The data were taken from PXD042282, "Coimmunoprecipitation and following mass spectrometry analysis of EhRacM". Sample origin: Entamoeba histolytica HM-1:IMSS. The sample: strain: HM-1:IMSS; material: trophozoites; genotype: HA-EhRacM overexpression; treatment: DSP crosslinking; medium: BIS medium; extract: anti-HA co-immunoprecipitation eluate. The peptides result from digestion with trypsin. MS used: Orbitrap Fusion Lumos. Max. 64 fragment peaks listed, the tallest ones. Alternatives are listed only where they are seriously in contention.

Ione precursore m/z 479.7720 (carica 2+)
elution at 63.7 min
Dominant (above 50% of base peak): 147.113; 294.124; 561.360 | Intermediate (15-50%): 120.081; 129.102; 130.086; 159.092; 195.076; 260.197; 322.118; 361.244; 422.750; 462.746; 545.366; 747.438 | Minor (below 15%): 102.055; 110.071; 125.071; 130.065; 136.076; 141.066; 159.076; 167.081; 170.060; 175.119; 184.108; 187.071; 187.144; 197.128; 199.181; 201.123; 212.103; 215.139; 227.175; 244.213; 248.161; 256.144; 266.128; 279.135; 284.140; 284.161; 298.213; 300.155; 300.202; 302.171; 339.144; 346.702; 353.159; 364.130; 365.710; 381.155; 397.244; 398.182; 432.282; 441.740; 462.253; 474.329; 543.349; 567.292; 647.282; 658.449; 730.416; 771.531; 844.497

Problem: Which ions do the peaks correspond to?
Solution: y1 = 147.113; y2 = 260.197; y3 = 361.244; y4 = 474.329; y5 = 561.360; y6 = 747.438; y7 = 844.497; y7^2 = 422.750; b2 = 212.103; b3 = 398.182; y1-H2O = 129.102; y1-NH3 = 130.086; y5-H2O = 543.349; y6-NH3 = 730.416; y6-NH3^2 = 365.710; b2-NH3 = 195.076; b3-NH3 = 381.155; a2 = 184.108; internal-LT-CO = 187.144; internal-LT-H2O = 197.128; internal-SL = 201.123; internal-LT = 215.139; internal-PW-CO = 256.144; internal-PW = 284.140; internal-SLT-H2O = 284.161; internal-SLT = 302.171; Imm-W = 159.092

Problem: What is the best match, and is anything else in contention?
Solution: NPWSLTLK, probability 99%

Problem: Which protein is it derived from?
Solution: Glucosamine-6-phosphate isomerase, putative (EHI_174640, C4LZK9), residues 272 to 279.

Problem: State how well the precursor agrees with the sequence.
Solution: The calculated value is m/z 479.7715, and the resulting error is +1.1 ppm.

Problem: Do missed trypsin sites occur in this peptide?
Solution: Zero.